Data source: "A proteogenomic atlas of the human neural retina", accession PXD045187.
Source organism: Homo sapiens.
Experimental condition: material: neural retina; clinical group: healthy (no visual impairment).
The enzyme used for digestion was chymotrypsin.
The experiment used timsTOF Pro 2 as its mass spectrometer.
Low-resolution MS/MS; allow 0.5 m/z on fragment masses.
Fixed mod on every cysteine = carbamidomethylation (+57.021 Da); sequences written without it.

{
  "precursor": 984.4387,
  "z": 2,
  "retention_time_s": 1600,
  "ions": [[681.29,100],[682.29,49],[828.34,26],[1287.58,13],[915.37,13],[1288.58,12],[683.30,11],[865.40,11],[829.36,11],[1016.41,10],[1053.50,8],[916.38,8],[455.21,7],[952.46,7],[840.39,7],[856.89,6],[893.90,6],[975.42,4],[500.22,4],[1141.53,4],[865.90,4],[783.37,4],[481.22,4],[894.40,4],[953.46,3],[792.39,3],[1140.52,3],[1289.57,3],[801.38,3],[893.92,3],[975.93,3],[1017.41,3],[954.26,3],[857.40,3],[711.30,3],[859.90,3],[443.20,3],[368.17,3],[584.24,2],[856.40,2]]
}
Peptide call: SYETTEKITSFPESEGY
Certainty: very strong
Elemental formula: C87H126N18O34; Calculated monoisotopic mass: 1966.8684 Da; Share of listed intensity explained: 79%; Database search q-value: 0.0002; Organism: Homo sapiens; Measured neutral mass: 1966.863 Da
Annotation:
368.17: y3
455.21: y4
481.22: b4
584.24: y5
681.29: y6
682.29: y6 isotope
711.30: b6
828.34: y7
829.36: y7 isotope
865.40: b15 2+
915.37: y8
916.38: y8 isotope
952.46: b8
953.46: b8 isotope
975.42: prec-H2O 2+
1016.41: y9
1017.41: y9 isotope
1053.50: b9
1140.52: b10
1287.58: b11
1288.58: b11 isotope